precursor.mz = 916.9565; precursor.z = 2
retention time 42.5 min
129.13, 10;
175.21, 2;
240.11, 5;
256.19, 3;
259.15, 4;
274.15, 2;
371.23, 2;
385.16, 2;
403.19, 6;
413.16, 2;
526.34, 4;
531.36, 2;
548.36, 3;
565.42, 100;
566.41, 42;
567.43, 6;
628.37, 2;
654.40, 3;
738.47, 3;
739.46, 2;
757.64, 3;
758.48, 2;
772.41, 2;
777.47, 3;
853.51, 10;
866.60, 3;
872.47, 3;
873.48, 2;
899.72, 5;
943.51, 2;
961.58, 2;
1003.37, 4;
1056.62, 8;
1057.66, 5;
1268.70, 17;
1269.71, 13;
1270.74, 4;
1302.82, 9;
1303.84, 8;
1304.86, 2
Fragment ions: y1 = 175.21, y3 = 371.23, y5 = 565.42, y7 = 777.47, y9 = 961.58, y12 = 1302.82, b4 = 403.19, b5 = 531.36, b6 = 628.37, b8 = 872.47, b9 = 943.51, b10 = 1056.62, b12 = 1268.70, y5-NH3 = 548.36, b3-H2O = 256.19, b4-H2O = 385.16, b7-H2O = 739.46, y5 13C = 566.41, b8 13C = 873.48, b10 13C = 1057.66, b12 13C = 1269.71, y12 13C = 1303.84
Ranking:
- GSEEKPEDAIPDPPPVR, firm
Mods: none; Calculated monoisotopic mass: 1831.8952 Da; Explained intensity: 76%; Bonds covered: 9 of 16; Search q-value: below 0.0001; From protein: ATP-dependent metallopeptidase HflB subfamily protein (TGME49_202630, S8F993); Observed mass: 1831.898 Da; Order not fixed by the main ion series: G1-E4, E7-D8, P11-D12, P15-V16

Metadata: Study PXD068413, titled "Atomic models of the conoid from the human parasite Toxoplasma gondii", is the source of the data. The material is from Toxoplasma gondii. The peptides come from proteins digested with trypsin. Acquisition was done on Orbitrap Eclipse. Fragment tolerance: 0.5 m/z.